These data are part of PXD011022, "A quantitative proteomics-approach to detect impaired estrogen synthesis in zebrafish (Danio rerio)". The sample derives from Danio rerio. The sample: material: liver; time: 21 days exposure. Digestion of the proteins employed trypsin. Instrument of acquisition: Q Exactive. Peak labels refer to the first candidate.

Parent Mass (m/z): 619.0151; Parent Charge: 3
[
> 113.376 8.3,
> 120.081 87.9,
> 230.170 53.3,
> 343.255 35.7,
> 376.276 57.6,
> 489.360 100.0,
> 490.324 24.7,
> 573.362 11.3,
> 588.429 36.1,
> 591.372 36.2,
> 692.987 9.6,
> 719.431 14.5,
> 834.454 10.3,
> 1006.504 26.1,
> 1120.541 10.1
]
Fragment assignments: 376.276 is y1 +K(tmt) | 489.360 is y2 +I | 588.429 is y3 +V | 343.255 is b1 +(tmt)-I | 490.324 is b2 +F | 591.372 is b3 +T | 719.431 is b4 +Q | 834.454 is b5 +D | 1006.504 is b7 +GD | 1120.541 is b8 +N | 573.362 is b3-H2O | 120.081 is Imm-F | 230.170 is intact tag
Candidates: {"(tmt)-IFTQDGDNFVIK(tmt)": "99%"}
Modifications: a TMT 6/10/11-plex tag on the N-terminus and a TMT 6/10/11-plex tag on K12
Elemental formula: C80[13C]8H137N17[15N]2O24
Monoisotopic mass: 1854.0293 Da
Error: -3.1 ppm
Explained intensity: 97%
Backbone bonds with an ion: 10 of 11
Measured neutral mass: 1854.023 Da